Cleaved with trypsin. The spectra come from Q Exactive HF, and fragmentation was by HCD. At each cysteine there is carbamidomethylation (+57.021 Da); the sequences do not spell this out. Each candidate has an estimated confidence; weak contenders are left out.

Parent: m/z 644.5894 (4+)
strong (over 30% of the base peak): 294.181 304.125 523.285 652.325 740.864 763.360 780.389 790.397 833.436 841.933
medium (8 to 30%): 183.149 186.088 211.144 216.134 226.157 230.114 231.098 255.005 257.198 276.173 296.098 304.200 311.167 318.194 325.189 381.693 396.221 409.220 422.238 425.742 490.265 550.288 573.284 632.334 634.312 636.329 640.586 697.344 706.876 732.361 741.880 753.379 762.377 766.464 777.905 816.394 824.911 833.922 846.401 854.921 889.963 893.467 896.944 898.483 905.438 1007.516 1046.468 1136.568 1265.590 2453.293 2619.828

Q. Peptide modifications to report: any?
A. None.

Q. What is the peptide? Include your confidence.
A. KKPINANTEVSKEENIQETQFK
Confidence in the match: very strong, 99%

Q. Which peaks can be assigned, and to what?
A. 294.181: y2, 422.238: y3, 523.285: y4, 652.325: y5, 780.389: y6, 893.467: y7, 1007.516: y8, 1136.568: y9, 1265.590: y10, 697.344: y11^2, 740.864: y12^2, 790.397: y13^2, 854.921: y14^2, 905.438: y15^2, 257.198: b2, 766.464: b7, 841.933: b15^2, 898.483: b16^2, 634.312: y5-18, 762.377: y6-18, 763.360: y6-17, 381.693: y6-18^2, 732.361: y12-17^2, 846.401: y14-17^2, 896.944: y15-17^2, 318.194: b6-17^2, 425.742: b8-17^2, 490.265: b9-17^2, 833.436: b15-17^2, 889.963: b16-17^2, 183.149: int(PI-28), 186.088: int(NA), 211.144: int(PI), 216.134: int(SK), 230.114: int(TQ), 231.098: int(TE), 396.221: int(PINA)

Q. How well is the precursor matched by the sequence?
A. The error is -0.2 ppm relative to the theoretical m/z of 644.5895.

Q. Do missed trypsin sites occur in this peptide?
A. Uncut after K1 and K12; total 2.